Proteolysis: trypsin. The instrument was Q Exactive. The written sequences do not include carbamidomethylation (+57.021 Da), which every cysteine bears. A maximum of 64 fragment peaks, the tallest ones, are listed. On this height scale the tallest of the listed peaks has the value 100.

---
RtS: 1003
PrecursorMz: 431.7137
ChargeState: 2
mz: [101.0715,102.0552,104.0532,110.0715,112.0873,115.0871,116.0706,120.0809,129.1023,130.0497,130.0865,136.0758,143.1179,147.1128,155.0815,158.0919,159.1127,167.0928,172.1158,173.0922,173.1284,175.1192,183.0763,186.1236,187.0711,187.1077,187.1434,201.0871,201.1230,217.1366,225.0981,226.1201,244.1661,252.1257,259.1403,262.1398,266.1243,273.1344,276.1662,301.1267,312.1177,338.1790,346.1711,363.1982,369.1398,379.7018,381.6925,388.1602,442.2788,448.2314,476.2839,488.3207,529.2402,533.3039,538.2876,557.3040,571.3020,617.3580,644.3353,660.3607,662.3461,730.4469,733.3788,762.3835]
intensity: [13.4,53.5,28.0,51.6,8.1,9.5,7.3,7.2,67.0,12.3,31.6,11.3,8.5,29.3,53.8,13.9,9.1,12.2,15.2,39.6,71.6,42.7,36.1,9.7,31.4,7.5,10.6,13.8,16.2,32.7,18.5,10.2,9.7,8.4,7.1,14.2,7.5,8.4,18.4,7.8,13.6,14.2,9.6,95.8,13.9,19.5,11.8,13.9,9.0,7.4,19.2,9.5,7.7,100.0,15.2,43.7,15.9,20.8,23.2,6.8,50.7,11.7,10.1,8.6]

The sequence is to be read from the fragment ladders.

A neutral mass of 861.413 Da follows from the precursor at m/z 431.7137 with charge 2+.

y series | from C-terminus | start H2O + H+ (19.018):
y1 175.1192: +156.1014 = R
y2 276.1662: +101.0470 = T
y3 363.1982: +87.0320 = S
y4 476.2839: +113.0857 = L/I
y5 533.3039: +57.0200 = G
y6 662.3461: +129.0422 = E
y7 733.3788: +71.0327 = A
Mass difference, last y ion to MH+: 129.04 = E

Peptide matched to the spectrum: EAEGLSTR, computed mass 861.419 Da. The ladders do not distinguish L from I.

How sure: 0.90
Explained peaks:
- y1, 175.1192
- y2, 276.1662
- y3, 363.1982
- y4, 476.2839
- y5, 533.3039
- y6, 662.3461
- y7, 733.3788
- b2, 201.0871
- y1-NH3, 158.0919
- y2-NH3, 259.1403
- y3-NH3, 346.1711
- y6-H2O, 644.3353
- b2-H2O, 183.0763
- b3-H2O, 312.1177
- b4-H2O, 369.1398
- a1, 102.0552
- a2, 173.0922
- Imm-R-NH3, 112.0873